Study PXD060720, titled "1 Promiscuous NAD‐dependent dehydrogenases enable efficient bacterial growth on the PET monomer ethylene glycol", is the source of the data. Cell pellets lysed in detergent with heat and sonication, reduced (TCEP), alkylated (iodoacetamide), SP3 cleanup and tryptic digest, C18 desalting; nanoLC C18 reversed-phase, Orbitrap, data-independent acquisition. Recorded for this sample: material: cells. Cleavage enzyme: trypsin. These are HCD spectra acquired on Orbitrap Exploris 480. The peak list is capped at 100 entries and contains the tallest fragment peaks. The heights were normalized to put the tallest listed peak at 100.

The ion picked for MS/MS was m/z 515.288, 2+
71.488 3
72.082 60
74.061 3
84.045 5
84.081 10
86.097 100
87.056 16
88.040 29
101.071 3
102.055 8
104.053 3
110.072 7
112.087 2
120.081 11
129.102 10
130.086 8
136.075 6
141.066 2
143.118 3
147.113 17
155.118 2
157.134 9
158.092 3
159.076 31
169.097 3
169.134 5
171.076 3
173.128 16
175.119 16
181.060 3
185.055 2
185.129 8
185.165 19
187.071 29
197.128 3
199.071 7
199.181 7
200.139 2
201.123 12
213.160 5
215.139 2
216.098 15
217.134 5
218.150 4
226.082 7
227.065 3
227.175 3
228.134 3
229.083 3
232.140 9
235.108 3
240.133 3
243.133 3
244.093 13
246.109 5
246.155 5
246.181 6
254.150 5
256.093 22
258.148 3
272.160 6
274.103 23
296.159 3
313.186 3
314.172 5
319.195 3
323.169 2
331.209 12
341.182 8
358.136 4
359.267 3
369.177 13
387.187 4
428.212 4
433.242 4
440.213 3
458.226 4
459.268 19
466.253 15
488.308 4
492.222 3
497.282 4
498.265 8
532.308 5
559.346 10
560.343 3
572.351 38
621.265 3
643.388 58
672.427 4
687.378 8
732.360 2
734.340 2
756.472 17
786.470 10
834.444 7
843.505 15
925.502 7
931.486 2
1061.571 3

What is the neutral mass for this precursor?
That works out to 1028.561 Da: (m/z − 1.00728) × 2.

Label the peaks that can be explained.
175.119 y1, 232.140 y2, 331.209 y3, 459.268 y4, 572.351 y5, 643.388 y6, 756.472 y7, 843.505 y8, 187.071 b2, 274.103 b3, 387.187 b4, 458.226 b5, 158.092 y1-NH3, 256.093 b3-H2O, 369.177 b4-H2O, 440.213 b5-H2O, 88.040 a1, 159.076 a2, 246.109 a3, 157.134 int(LA-CO), 173.128 int(SL-CO), 185.129 int(LA), 200.139 int(QV-CO), 201.123 int(SL), 228.134 int(QV), 254.150 int(ASL-H2O), 272.160 int(ASL), 313.186 int(ALQ), 72.082 immonium V, 84.045 immonium Q-NH3, 86.097 immonium L/I, 101.071 immonium Q, 112.087 immonium R-NH3

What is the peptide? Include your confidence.
DASLALQVGR (0.99)
Another precursor seems to contribute: NENLAEIVK, 2+, precursor 515.28. Ions: 147.113 y1, 244.093 b2, 246.181 y2, 358.136 b3, 359.267 y3, 488.308 y4, 559.346 y5, 672.427 y6, 786.470 y7